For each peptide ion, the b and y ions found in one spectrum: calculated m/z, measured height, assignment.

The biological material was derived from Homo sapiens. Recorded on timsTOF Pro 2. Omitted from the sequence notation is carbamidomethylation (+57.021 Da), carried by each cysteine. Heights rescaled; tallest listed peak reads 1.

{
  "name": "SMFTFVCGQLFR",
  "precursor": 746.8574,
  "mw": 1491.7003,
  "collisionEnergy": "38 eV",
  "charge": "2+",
  "masses": [219.080,366.148,435.271,467.196,563.330,620.352,780.382,879.451,1026.519,1127.567,1274.635],
  "heights": [0.535,1.000,0.506,0.796,0.506,0.390,0.686,0.413,0.343,0.477,0.273],
  "label": ["b2","b3","y3","b4","y4","y5","y6","y7","y8","y9","y10"]
}

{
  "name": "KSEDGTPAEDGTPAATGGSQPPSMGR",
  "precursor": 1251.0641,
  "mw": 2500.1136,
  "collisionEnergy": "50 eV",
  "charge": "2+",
  "masses": [450.213,460.204,618.273,915.405,1030.432,1074.500,1145.537,1188.501,1313.627,1471.696],
  "heights": [0.820,0.556,0.573,0.496,0.333,0.504,0.556,0.333,0.573,1.000],
  "label": ["y4","b4","b6","b9","b10","y11","y12","b12","y14","y16"]
}

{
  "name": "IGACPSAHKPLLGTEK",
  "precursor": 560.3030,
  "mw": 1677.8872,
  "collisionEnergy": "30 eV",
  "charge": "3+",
  "masses": [276.155,377.203,379.226,402.181,434.225,461.732,510.258,547.309,547.322,590.838,639.364,657.302,660.393,719.380,754.898,757.445,783.409,794.361,885.540,922.456,1022.599,1132.593,1180.668,1277.721],
  "heights": [0.220,0.513,0.569,0.358,0.460,0.352,0.428,0.352,0.369,0.188,0.264,0.408,0.252,0.798,0.293,1.000,0.537,0.132,0.425,0.440,0.132,0.167,0.191,0.173],
  "label": ["y2","y3","y7++","b4","y4","b9++","b10++","y5","y10++","y11++","y12++","b7","y6","y13++","y14++","y7","y15++","b8","y8","b9","y9","b11","y11","y12"]
}

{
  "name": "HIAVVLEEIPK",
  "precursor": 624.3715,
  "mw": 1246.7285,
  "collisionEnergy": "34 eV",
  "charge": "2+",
  "masses": [244.166,251.150,322.187,357.250,421.256,486.292,520.324,615.335,633.408,728.419,762.451,827.487,891.493,926.556,997.593,1004.578,1110.677],
  "heights": [0.924,0.519,0.514,0.395,0.627,0.703,1.000,0.454,0.719,0.719,0.605,0.697,0.632,0.313,0.735,0.697,0.373],
  "label": ["y2","b2","b3","y3","b4","y4","b5","y5","b6","y6","b7","y7","b8","y8","y9","b9","y10"]
}

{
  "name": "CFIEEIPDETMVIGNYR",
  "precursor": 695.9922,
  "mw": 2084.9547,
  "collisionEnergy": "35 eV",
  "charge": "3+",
  "masses": [308.106,421.190,426.723,452.225,509.247,550.233,622.331,647.808,679.276,704.350,721.399,792.360,833.393,852.440,953.487,1004.439,1082.530,1133.482,1197.557,1294.610,1365.570],
  "heights": [0.503,0.165,0.020,0.255,0.387,0.336,0.290,0.171,0.244,0.207,1.000,0.330,0.097,0.209,0.176,0.180,0.240,0.119,0.127,0.193,0.132],
  "label": ["b2","b3","y7++","y3","y4","b4","y5","y11++","b5","y12++","y6","b6","y14++","y7","y8","b8","y9","b9","y10","y11","b11"]
}

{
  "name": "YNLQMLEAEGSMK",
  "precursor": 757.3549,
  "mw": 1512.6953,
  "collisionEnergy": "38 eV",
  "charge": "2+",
  "masses": [278.114,278.153,391.198,422.207,519.256,551.249,622.286,650.297,751.329,864.413,995.454,1123.512,1149.525,1236.596],
  "heights": [1.000,0.394,0.712,0.669,0.775,0.056,0.275,0.494,0.900,0.494,0.594,0.531,0.056,0.125],
  "label": ["b2","y2","b3","y4","b4","y5","y6","b5","y7","y8","y9","y10","b10","y11"]
}

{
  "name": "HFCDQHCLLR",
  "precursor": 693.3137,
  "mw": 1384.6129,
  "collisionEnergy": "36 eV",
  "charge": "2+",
  "masses": [561.318,688.251,826.435,941.462,1101.493,1248.561],
  "heights": [0.766,0.691,1.000,0.819,0.894,1.000],
  "label": ["y4","b5","y6","y7","y8","y9"]
}